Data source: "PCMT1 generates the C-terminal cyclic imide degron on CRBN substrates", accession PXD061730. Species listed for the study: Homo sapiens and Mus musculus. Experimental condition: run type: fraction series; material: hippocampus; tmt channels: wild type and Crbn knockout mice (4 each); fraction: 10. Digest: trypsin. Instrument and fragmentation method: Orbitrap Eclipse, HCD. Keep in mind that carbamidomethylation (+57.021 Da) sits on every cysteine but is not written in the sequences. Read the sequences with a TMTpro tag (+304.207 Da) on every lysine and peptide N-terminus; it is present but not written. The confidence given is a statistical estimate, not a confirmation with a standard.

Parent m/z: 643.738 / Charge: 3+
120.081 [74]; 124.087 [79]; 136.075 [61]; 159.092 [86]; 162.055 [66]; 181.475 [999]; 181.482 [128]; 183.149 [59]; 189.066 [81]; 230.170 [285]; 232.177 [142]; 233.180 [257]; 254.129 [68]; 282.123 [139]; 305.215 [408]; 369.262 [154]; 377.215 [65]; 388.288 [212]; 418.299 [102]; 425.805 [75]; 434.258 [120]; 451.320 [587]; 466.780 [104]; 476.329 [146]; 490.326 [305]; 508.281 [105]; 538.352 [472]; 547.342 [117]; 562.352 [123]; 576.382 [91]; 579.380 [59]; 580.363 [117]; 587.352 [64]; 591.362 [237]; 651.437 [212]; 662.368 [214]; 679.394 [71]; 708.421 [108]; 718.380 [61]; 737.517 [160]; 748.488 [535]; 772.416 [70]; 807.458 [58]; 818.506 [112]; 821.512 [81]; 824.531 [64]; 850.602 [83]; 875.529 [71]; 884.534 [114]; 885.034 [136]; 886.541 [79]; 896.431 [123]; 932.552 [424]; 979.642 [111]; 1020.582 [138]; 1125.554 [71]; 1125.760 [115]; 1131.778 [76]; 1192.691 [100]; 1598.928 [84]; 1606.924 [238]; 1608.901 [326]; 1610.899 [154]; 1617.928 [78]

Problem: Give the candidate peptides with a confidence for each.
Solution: KLEW(+15.99)PLSK - 0.90

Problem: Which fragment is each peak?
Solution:
451.320 → y1
748.488 → y4
538.352 → y2
932.552 → y5-H2O
305.215 → intact tag
490.326 → b3++
591.362 → b4++
651.437 → y3
737.517 → b1
369.262 → b1++
979.642 → b3
466.780 → y5-H2O++
1192.691 → y7
159.092 → W immonium
850.602 → b2
425.805 → b2++